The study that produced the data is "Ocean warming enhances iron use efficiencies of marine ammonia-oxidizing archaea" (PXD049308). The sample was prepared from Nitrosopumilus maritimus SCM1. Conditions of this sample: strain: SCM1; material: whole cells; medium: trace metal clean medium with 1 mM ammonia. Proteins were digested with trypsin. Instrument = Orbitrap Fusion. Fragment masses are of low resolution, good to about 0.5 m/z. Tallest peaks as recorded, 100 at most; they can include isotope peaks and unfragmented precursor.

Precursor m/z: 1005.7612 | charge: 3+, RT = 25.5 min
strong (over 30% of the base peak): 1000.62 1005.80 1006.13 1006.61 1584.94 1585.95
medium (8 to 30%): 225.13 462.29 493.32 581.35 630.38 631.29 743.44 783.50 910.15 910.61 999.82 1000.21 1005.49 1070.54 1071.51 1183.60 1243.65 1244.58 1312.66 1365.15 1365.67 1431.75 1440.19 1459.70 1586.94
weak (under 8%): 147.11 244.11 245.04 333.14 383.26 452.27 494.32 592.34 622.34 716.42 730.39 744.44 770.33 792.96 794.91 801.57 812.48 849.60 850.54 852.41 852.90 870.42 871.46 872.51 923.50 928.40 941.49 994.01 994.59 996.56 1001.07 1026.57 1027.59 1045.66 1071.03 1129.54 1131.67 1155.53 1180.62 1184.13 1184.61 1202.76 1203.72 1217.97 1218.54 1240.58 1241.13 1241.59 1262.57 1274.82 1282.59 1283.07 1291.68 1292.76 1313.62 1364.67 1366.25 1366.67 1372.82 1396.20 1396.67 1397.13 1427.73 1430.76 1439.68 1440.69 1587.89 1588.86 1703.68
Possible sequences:
- HSNLESDSAEIEDESENEEQIHC(cam)WK	confident, 99%
Modified residues: carbamidomethylation on C23
Elemental formula: C123H183N35O52S
Explained intensity: 32%
Backbone bonds with an ion: 20 of 24
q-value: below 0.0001
Protein: Zinc-ribbon domain-containing protein (Nmar_1188, A9A5S9)
Residues: 56-80
Protein's organism: Nitrosopumilus maritimus
Precursor neutral mass: 3014.262 Da
Order not shown by the fragments: N3-L4, S6-S8, E19-Q20
Peak assignments: 147.11 = y1+ | 333.14 = y2+ | 493.32 = y3+ | 630.38 = y4+ | 743.44 = y5+ | 1000.62 = y7+ | 1129.54 = y8+ | 1243.65 = y9+ | 622.34 = y9++ | 1372.82 = y10+ | 1459.70 = y11+ | 730.39 = y11++ | 794.91 = y12++ | 1703.68 = y13+ | 1217.97 = y20++ | 1282.59 = y21++ | 1396.20 = y23++ | 1439.68 = y24++ | 225.13 = b2+ | 452.27 = b4+ | 581.35 = b5+ | 870.42 = b8+ | 941.49 = b9+ | 1070.54 = b10+ | 1183.60 = b11+ | 592.34 = b11++ | 1312.66 = b12+ | 1427.73 = b13+ | 923.50 = b9-H2O+ | 783.50 = b7+ or y19+++ | 999.82 = precursor-H2O+++ | 494.32 = y3+ isotope | 631.29 = y4+ isotope | 744.44 = y5+ isotope | 1244.58 = y9+ isotope | 1313.62 = b12+ isotope